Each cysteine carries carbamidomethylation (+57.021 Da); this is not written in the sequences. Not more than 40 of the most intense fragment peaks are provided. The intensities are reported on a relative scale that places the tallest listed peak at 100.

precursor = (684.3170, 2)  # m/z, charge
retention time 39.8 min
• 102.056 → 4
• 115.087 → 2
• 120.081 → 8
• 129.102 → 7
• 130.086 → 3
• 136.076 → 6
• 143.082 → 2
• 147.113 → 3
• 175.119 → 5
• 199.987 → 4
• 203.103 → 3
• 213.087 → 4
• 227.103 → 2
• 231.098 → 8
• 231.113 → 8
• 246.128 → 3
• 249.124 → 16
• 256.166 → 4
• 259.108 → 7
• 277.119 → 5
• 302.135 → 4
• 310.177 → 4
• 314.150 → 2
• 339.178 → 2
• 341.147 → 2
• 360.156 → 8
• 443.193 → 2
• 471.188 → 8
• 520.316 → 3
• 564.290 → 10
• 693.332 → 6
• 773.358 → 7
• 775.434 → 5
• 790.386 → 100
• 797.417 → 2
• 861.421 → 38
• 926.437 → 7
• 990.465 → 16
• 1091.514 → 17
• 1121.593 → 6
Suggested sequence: EFTEAPENFQR, probability 99%
Modified residues: none
Formula: C60H86N16O21
Monoisotopic mass: 1366.6153 Da
Error: +3.0 ppm
Explained intensity: 77%
Bonds covered: 7 of 10
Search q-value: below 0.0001
Measured neutral mass: 1366.619 Da
Order taken from the database: E1-F2, N8-Q10
Ion assignments: 790.39 = y6; 861.42 = y7; 1091.51 = y9; 249.12 = a2; 990.47 = y8; 564.29 = y4; 360.16 = b3-H2O; 231.10 = int(TE); 120.08 = F immonium; 259.11 = b2-H2O; 773.36 = y6-NH3; 693.33 = y5; 175.12 = y1; 277.12 = b2; 102.06 = a1; 302.14 = int(TEA); 213.09 = int(TE-H2O); 203.10 = int(TE-CO); 341.15 = int(PEN); 227.10 = int(PE)

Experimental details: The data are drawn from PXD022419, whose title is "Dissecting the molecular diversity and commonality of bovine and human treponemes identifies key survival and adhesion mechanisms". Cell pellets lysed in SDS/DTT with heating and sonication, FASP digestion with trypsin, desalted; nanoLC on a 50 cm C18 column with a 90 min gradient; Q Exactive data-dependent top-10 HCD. Experimental condition: organism: Treponema phagedenis; material: cell pellet. Cleaved with trypsin. Instrument | Q Exactive.